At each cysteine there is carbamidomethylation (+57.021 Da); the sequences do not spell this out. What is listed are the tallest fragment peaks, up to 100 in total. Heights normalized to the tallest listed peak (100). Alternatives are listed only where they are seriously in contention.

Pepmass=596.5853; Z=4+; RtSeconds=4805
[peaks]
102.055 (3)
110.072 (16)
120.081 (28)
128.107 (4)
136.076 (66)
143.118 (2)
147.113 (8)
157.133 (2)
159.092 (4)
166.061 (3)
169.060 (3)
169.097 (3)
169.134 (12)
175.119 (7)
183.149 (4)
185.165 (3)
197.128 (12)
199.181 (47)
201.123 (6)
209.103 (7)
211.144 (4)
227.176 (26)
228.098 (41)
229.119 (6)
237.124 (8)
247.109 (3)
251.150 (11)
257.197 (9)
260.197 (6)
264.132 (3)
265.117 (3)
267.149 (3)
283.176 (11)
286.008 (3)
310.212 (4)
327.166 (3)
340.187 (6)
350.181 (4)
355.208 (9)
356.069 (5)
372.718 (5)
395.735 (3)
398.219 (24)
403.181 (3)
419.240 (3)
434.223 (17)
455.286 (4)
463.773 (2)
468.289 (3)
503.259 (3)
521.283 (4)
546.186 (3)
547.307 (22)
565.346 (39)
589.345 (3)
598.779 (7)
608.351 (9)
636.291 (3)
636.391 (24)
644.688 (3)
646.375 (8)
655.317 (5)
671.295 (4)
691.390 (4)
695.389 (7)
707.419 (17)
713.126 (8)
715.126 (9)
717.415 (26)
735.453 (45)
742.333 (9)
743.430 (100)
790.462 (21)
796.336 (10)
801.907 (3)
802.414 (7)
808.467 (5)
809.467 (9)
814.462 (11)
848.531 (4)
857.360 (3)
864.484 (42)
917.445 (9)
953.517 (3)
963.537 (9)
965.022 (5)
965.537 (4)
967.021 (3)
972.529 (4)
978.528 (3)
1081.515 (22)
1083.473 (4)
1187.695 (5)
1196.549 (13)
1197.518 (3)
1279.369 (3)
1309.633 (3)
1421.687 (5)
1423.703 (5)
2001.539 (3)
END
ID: LLIDPCIYHAPELIVAPIHAK - 99%
Modifications: only the fixed ones | Elemental formula: C112H179N27O28S | Calculated mass: 2382.3134 Da | Precursor error: -0.5 ppm | Intensity explained: 30% | Cleavages seen: 8 of 20 | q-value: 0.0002 | Observed mass: 2382.312 Da | Order not shown by the fragments: I3-D4, P5-L13, V15-A16, H19-A20
Peak identities: Imm-Y 136.076 | a(2) 199.181 | y(7) 735.453 | y(5) 565.346 | b(2) 227.176 | Imm-H 110.072 | y(5)++ 283.176 | y(3) 355.208 | int PCIYHA 742.333 | y(1) 147.113 | y(2)-NH3 201.123 | int PEL 340.187 | y(17)++ 965.022 | b(4) 455.286 | int PCIYH 671.295 | y(8) 848.531 | y(4) 468.289 | Imm-E 102.055 | int APIH 419.240
Probably mixed in: IHFPLVTYAPVISAEK/3 at m/z 595.67, with b(2) 251.150 | b(3) 398.219 | y(4) 434.223 | y(5) 547.307 | b(5) 608.351 | y(6) 646.375 | b(6) 707.419 | y(7) 743.430 | b(7) 808.467 | y(8) 814.462

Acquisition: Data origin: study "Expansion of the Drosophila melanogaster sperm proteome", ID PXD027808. The sample analysed here came from Drosophila melanogaster. Experimental condition: strain: w1118; material: sperm from seminal vesicles; time: 7 days old; medium: cornmeal medium. Digestion enzyme: trypsin. The instrument used was Q Exactive.